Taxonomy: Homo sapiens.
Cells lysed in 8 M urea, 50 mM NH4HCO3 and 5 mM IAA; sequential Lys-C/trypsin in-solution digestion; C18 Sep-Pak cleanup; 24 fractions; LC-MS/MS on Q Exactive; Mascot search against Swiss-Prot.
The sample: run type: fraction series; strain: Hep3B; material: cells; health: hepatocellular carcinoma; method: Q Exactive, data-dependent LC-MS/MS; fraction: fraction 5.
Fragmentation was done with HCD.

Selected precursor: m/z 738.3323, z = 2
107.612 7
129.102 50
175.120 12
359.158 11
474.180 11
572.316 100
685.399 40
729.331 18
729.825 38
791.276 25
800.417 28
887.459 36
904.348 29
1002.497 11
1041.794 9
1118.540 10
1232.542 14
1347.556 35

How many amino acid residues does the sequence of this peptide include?
Number of residues: 13.

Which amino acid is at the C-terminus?
It is arginine (R).

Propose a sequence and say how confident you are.
KDDDDSDIPTAQR [almost certain, 99%]

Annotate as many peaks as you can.
572.316 is y5; 685.399 is y6; 729.825 is precursor-NH3 2+; 887.459 is y8; 1347.556 is y12; 904.348 is b8; 800.417 is y7; 791.276 is b7; 729.331 is precursor-H2O 2+; 1232.542 is y11; 175.120 is y1; 359.158 is b3; 474.180 is b4; 1002.497 is y9

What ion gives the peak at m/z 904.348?
The peak at m/z 904.348 is the ion b8, which here means the first 8 residues (KDDDDSDI), charge 1+.

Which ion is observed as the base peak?
Peak at m/z 572.316, assigned y5: the last 5 residues (PTAQR), charge 1+.

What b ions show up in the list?
b3, b4, b7 and b8.

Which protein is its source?
C-Jun-amino-terminal kinase-interacting protein 4 (SPAG9, O60271), residues 488 to 500.